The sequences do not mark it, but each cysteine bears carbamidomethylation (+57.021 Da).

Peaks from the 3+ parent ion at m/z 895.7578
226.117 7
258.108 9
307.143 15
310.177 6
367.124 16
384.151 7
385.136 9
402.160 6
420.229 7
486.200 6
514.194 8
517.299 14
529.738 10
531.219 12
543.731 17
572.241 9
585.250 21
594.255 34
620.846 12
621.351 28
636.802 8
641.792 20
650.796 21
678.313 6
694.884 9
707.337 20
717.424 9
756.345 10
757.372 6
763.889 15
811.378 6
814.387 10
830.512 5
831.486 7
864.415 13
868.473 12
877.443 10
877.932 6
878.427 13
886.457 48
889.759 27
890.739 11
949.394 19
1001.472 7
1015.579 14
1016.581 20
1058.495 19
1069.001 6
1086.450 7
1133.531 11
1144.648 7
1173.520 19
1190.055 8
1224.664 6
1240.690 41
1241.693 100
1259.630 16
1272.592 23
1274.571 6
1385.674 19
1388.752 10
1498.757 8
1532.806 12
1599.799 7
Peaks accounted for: y2 +CK at 307.14 | y3 +L at 420.23 | y5 +EE at 678.31 | y7 +SV at 864.42 | y8 +H at 1001.47 | y9 +G at 1058.50 | y10 +D at 1173.52 | y11 +V at 1272.59 | y11(2+) at 636.80 | y12 +I at 1385.67 | y13 +I at 1498.76 | y14 +T at 1599.80 | b7 at 949.39 | b8 +H at 1086.45 | b8(2+) at 543.73 | b9(2+) +T at 594.26 | b10(2+) +I at 650.80 | b11(2+) +I at 707.34 | b13(2+) +VD at 814.39 | b18(2+) at 1069.00 | b19(2+) +E at 1133.53 | b20(2+) +L at 1190.06 | b9-H2O(2+) at 585.25 | b10-H2O(2+) at 641.79 | p-H2O(3+) at 889.76
First choice: (ac)-RCEAFGWHTIIVDGHSVEELCK
Certainty: outside chance, 30%
Alternatives: something else [favoured, 70%]
Measured neutral mass: 2684.252 Da

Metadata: organism=Mus musculus. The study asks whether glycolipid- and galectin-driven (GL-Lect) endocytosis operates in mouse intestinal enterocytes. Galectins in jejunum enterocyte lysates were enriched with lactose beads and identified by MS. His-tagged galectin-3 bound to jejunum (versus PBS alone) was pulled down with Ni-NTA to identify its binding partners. Recorded for this sample: strain: C57BL/6; material: jejunum enterocytes. Proteins were cut into peptides with trypsin. Dissociation method: HCD.